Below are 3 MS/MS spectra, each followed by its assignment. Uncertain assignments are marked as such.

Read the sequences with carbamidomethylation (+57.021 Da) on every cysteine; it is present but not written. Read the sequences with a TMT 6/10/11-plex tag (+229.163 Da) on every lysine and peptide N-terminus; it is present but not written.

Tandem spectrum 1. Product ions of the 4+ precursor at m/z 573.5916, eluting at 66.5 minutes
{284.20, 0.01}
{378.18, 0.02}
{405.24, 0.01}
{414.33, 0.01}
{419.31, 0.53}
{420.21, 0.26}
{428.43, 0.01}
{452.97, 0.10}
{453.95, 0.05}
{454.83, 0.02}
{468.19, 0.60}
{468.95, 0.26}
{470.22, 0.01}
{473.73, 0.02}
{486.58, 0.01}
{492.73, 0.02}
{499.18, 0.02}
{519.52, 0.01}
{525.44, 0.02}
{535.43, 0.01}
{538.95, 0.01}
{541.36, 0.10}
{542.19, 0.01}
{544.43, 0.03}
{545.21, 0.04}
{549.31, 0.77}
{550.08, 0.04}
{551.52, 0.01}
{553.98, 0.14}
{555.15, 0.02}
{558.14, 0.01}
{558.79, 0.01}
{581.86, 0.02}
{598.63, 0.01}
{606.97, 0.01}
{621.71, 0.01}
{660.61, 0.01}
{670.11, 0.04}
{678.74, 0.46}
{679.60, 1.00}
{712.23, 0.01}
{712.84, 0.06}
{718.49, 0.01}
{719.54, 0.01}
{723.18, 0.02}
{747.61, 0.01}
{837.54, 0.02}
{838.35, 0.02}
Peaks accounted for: 678.74 y9(2+); 452.97 y9(3+); 670.11 y9-H2O(2+); 419.31 b6-H3PO4(2+); 553.98 b12-H3PO4(3+); 468.19 b6(2+) or b7-H3PO4(2+); 549.31 parent-H3PO4(4+)
Peptide call: VAVVRT(+79.97)PPKSPSASK (medium) / VAVVRTPPKS(+79.97)PSASK (very low)
Same sequence; the site is what is uncertain.

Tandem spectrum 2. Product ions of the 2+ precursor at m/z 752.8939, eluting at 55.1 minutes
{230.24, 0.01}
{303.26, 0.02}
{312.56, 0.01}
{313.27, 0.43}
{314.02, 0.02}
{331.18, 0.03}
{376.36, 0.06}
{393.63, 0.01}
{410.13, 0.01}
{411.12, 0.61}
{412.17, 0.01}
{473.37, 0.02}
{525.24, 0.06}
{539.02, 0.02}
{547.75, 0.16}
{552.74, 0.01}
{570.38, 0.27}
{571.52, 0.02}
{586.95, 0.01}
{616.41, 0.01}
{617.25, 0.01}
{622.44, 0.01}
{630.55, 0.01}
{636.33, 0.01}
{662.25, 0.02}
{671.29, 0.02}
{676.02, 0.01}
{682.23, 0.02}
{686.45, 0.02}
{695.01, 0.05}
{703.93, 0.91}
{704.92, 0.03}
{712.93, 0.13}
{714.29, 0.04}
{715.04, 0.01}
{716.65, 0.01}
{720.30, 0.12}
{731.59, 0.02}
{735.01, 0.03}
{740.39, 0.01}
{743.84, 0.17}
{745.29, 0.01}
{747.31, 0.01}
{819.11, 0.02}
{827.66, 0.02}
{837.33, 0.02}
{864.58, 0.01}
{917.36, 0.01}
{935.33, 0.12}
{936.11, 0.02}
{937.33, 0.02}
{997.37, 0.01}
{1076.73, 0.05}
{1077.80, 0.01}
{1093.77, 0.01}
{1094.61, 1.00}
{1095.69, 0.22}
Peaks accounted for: 376.36 y1; 570.38 y3; 1094.61 y9; 547.75 y9(2+); 411.12 b1; 935.33 b7; 1076.73 y9-H2O; 539.02 y9-H2O(2+); 703.93 parent-H3PO4(2+); 743.84 parent-H2O(2+); 412.17 b1 M+1; 571.52 y3 M+1; 1077.80 y9-H2O M+1; 1095.69 y9 M+1
Peptide call: T(+79.97)PPGSGEPPK (fairly high)

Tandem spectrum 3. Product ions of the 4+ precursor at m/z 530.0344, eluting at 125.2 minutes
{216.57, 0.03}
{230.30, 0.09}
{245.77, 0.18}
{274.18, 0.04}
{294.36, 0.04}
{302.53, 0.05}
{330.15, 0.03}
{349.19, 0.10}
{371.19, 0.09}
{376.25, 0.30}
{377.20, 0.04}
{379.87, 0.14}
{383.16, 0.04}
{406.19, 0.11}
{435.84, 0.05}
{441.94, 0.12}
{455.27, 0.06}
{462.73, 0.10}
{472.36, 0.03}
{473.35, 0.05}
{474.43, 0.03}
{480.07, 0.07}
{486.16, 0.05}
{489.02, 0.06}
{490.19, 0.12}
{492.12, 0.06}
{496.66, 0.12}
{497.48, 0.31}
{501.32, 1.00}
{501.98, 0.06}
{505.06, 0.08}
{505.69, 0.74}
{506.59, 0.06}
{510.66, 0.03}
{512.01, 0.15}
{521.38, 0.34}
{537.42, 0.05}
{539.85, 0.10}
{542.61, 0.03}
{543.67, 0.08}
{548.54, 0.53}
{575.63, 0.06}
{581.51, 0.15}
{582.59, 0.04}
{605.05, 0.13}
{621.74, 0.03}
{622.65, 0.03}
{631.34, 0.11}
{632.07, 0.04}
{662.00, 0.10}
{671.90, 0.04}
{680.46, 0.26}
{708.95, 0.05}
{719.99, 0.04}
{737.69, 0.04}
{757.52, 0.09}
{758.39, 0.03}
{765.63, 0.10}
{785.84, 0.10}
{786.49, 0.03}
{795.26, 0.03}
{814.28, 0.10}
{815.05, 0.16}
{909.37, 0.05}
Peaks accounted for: 376.25 y1; 490.19 y2; 245.77 y2(2+); 379.87 y6(2+); 497.48 y8(2+); 548.54 y9(2+); 605.05 y10(2+); 662.00 y11(2+); 441.94 y11(3+); 795.26 b5; 909.37 b6; 757.52 b12(2+); 785.84 b13(2+); 814.28 b14(2+); 765.63 b14-H3PO4(2+); 680.46 b10(2+) or b4; 505.69 parent-H3PO4(4+); 377.20 y1 M+1
Peptide call: IGS(+79.97)LDNITHVPGGGNK (high)

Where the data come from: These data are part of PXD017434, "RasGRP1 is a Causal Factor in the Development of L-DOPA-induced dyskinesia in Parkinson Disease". The material is from Mus musculus. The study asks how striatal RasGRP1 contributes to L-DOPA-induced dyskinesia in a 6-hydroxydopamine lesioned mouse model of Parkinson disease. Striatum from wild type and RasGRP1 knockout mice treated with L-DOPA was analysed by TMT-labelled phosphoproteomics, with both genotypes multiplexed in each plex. Recorded for this sample: material: striatum; treatment: L-DOPA; extract: phosphopeptide enrichment (Fe-NTA). The digesting enzyme was trypsin. The fragmentation method was CID, and the measurements were made on Orbitrap Fusion. The fragment scans are low resolution (about ±0.5 m/z).